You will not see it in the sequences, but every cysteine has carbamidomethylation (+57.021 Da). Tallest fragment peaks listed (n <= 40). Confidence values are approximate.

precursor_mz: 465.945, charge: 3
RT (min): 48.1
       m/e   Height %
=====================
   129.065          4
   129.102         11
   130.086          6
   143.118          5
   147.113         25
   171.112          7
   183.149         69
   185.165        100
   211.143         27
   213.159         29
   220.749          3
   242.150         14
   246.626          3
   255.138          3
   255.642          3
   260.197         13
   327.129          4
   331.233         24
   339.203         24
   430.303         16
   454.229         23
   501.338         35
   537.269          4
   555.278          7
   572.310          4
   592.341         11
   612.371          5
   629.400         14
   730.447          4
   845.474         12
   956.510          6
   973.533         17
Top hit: LVPIQDTQAVAIK - firm
Modifications: none | Elemental formula: C63H110N16O19 | Bond coverage: 10 of 12 | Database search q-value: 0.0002 | Precursor neutral mass: 1394.813 Da | Residues the ladder does not order: L1-V2, P3-I4
Matched peaks:
- 185.17: a2
- 183.15: int(PI-CO)
- 501.34: y5
- 213.16: b2
- 211.14: int(PI)
- 147.11: y1
- 331.23: y3
- 339.20: int(PIQ)
- 454.23: int(PIQD)
- 973.53: y9
- 430.30: y4
- 242.15: int(IQ)
- 629.40: y6
- 260.20: y2
- 845.47: y8
- 592.34: y11++
- 129.10: y1-H2O
- 171.11: int(AV)
- 555.28: int(PIQDT)
- 956.51: y9-NH3
- 130.09: y1-NH3
- 143.12: int(AV-CO)
- 612.37: y6-NH3
- 730.45: y7

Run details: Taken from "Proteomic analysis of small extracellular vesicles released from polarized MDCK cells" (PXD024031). The sample under study is from Canis lupus familiaris. The sample: strain: MDCK; material: small extracellular vesicles (100,000 g pellet) from conditioned medium; medium: culture medium without fetal bovine serum. Proteins were subjected to digestion with trypsin. The data come from Q Exactive.